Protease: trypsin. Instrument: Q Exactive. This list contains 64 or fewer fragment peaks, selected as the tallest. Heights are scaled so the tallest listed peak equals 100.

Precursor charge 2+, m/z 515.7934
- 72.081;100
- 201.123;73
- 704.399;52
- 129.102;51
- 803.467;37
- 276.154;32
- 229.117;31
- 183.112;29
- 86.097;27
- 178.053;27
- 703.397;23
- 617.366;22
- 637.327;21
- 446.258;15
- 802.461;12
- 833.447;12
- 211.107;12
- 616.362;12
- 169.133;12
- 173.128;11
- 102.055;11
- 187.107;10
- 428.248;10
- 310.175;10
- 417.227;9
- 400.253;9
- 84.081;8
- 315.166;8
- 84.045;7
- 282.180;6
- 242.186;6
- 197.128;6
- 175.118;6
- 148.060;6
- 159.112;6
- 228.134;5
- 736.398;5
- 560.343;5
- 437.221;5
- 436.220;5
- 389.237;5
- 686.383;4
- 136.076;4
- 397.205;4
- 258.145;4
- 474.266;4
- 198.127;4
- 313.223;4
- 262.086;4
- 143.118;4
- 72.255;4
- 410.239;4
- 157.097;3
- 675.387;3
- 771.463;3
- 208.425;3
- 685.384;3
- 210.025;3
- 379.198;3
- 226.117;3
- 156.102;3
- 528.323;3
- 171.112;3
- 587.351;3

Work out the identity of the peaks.
148.060 (y1) | 276.154 (y2) | 389.237 (y3) | 446.258 (y4) | 616.362 (y6) | 703.397 (y7) | 802.461 (y8) | 229.117 (b2) | 258.145 (y2-H2O) | 428.248 (y4-H2O) | 685.384 (y7-H2O) | 211.107 (b2-H2O) | 310.175 (b3-H2O) | 397.205 (b4-H2O) | 102.055 (a1) | 201.123 (a2) | 143.118 (int GL-CO) | 159.112 (int VS-CO) | 171.112 (int GL) | 187.107 (int VS) | 228.134 (int GLG) | 242.186 (int LK) | 315.166 (int SGLG) | 72.081 (Imm-V) | 84.045 (Imm-E-H2O) | 84.081 (Imm-K-NH3) | 86.097 (Imm-L/I)

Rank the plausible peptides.
EVVSGLGLKE (99%)

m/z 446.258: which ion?
At m/z 446.258 the ion is y4, which denotes the last 4 residues (GLKE), charge 1+.

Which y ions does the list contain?
y1, y2, y3, y4, y6, y7 and y8.

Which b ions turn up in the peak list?
b2.

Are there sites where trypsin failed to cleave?
Uncut after K9; total 1.